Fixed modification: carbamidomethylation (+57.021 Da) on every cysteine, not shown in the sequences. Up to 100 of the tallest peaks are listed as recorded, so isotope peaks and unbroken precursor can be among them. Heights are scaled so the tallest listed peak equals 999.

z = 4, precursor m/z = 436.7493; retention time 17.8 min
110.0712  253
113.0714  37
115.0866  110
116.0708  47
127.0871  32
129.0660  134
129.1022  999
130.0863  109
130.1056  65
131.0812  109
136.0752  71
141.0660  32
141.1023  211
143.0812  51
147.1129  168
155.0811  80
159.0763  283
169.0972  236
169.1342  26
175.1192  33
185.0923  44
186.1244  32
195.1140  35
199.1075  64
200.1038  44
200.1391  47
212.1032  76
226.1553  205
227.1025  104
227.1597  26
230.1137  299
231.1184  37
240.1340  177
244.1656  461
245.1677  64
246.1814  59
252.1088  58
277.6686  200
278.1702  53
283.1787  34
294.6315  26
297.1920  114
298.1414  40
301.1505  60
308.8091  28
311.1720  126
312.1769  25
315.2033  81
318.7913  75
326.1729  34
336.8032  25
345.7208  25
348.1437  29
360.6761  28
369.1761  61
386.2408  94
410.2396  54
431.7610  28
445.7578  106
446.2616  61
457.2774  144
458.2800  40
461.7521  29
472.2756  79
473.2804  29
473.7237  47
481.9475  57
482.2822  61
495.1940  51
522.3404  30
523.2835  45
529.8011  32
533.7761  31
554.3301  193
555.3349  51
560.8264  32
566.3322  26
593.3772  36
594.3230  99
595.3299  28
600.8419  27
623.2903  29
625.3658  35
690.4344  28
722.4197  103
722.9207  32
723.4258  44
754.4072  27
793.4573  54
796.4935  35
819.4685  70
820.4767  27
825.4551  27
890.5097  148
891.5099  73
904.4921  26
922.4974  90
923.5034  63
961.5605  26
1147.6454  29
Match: TGAAPAKPKPAEAPAAAPK
Confidence in the match: very strong
Modified residues: none; Chemical formula: C78H130N22O23; Calculated mass: 1742.9679 Da; Precursor error: +0.1 ppm; Share of listed intensity explained: 63%; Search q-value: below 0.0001; Protein's organism: Oryctolagus cuniculus
Peak labels: 129.1022 [y1-H2O] | 130.0863 [y1-NH3] | 130.1056 [y1-H2O isotope] | 131.0812 [a2] | 141.0660 [b2-H2O] | 147.1129 [y1] | 159.0763 [b2] | 200.1038 [internal-GAA] | 212.1032 [b3-H2O] | 226.1553 [y2-H2O] | 227.1597 [y2-H2O isotope] | 230.1137 [b3] | 231.1184 [b3 isotope] | 240.1340 [internal-AAP] | 244.1656 [y2] | 245.1677 [y2 isotope] | 277.6686 [y6 2+] | 278.1702 [y6 2+ isotope] | 297.1920 [y3-H2O] | 298.1414 [internal-PAE] | 301.1505 [b4] | 311.1720 [internal-AAPA] | 312.1769 [internal-AAPA isotope] | 315.2033 [y3] | 369.1761 [internal-PAEA] | 386.2408 [y4] | 457.2774 [y5] | 458.2800 [y5 isotope] | 461.7521 [y10 2+] | 481.9475 [y15 3+] | 482.2822 [y15 3+ isotope] | 522.3404 [internal-PAKPK] | 523.2835 [internal-PKPAE] | 554.3301 [y6] | 555.3349 [y6 isotope] | 594.3230 [internal-PKPAEA] | 595.3299 [internal-PKPAEA isotope] | 625.3658 [y7] | 722.4197 [y15 2+] | 722.9207 [y15 2+ isotope] | 723.4258 [y15 2+ 2nd isotope] | 754.4072 [y8] | 793.4573 [y17 2+] | 904.4921 [y10-H2O] | 922.4974 [y10] | 923.5034 [y10 isotope] | 1147.6454 [y12]

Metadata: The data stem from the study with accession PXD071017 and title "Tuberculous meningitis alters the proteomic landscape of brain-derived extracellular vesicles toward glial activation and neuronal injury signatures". Derived from Oryctolagus cuniculus. The sample: material: brain-derived extracellular vesicles. Protein digestion was performed with trypsin. Source instrument: Orbitrap Exploris 240.